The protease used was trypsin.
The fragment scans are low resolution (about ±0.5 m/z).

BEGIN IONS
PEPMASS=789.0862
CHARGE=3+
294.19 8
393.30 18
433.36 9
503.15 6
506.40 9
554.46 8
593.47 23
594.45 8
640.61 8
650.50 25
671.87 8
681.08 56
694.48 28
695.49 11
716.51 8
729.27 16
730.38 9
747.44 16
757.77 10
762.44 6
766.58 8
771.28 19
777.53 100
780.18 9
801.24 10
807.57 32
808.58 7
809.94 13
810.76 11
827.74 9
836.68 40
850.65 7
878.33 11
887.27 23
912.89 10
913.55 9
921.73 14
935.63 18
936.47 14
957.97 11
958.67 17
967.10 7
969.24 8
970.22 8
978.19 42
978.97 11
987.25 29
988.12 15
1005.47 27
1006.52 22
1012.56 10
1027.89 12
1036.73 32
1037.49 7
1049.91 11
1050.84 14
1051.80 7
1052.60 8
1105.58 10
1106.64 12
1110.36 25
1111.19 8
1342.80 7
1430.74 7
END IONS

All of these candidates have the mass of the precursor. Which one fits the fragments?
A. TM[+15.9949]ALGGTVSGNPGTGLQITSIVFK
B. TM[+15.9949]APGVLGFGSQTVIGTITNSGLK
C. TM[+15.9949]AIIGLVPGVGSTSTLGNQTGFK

TM[+15.9949]ALGGTVSGNPGTGLQITSIVFK (A). Matched b and y ions: 16 for A, 0 for B and 8 for C.

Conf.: almost certain, 99%
Identified fragments:
- y2+, 294.19
- y3+, 393.30
- b4+, 433.36
- y4+, 506.40
- y5+, 593.47
- y5+ iso1, 594.45
- b15-H2O++, 650.50
- y13-H2O++, 671.87
- y13++, 681.08
- y6+, 694.48
- y6+ iso1, 695.49
- b8+, 747.44
- y15++, 766.58
- b17++, 780.18
- y7+, 807.57
- y7+ iso1, 808.58
- y16++, 809.94
- b18++, 836.68
- y17-H2O++, 850.65
- b19++, 887.27
- b20-H2O++, 921.73
- y8+, 935.63
- y20++, 967.10
- b21-H2O++, 978.19
- b21++, 987.25
- b11+, 1005.47
- b11+ iso1, 1006.52
- b22++, 1036.73
- y10+, 1105.58
- b23++, 1110.36
- y13-H2O+, 1342.80
- b16+, 1430.74